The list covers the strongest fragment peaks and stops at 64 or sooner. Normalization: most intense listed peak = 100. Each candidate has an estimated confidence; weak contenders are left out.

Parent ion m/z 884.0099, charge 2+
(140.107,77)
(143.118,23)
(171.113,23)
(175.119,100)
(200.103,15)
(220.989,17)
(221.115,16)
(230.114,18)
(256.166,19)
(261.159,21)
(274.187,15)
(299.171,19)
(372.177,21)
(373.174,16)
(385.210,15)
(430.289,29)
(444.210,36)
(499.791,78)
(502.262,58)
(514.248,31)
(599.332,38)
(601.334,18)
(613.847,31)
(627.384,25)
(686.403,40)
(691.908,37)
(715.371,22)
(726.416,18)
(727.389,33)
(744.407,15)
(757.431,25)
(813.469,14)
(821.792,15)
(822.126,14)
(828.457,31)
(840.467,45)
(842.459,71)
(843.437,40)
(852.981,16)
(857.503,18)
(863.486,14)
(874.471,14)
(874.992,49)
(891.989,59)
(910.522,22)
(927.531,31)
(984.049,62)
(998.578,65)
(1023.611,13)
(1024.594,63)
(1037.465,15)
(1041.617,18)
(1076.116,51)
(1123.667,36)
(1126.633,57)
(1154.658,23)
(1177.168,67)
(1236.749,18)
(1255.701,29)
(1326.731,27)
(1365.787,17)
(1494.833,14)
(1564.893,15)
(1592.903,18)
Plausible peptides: {"AALEELVK(prop)LQGERVR": "probable"}
Calculated monoisotopic mass: 1766.0050 Da
Matched intensity: 37%
Bonds covered: 9 of 14
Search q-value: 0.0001
Protein's organism: Homo sapiens
Order not fixed by the main ion series: A1-L3, L6-V7, Q10-E12
Assignments: 175.119 y1, 256.166 b3, 274.187 y2, 299.171 internal-LQG, 372.177 internal-LEE, 385.210 b4, 430.289 y3, 514.248 b5, 599.332 y5-NH3, 627.384 y10²⁺, 691.908 y11²⁺, 726.416 b7, 727.389 y6-NH3, 744.407 y6, 840.467 y7-NH3, 857.503 y7, 874.992 precursor-H2O²⁺, 910.522 b8, 1023.611 b9, 1024.594 y8-NH3, 1041.617 y8, 1123.667 y9-NH3, 1236.749 y10-NH3, 1365.787 y11-NH3, 1494.833 y12-NH3, 1592.903 b14

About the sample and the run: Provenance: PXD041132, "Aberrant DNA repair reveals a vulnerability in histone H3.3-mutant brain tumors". The sample was prepared from Homo sapiens. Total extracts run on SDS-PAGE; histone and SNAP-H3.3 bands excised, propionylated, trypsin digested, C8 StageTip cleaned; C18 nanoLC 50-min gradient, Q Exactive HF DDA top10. Sample details: strain: U2OS; material: cells (histone gel bands from total extract). The proteins underwent trypsin digestion. Recorded with HCD fragmentation (instrument: Q Exactive HF).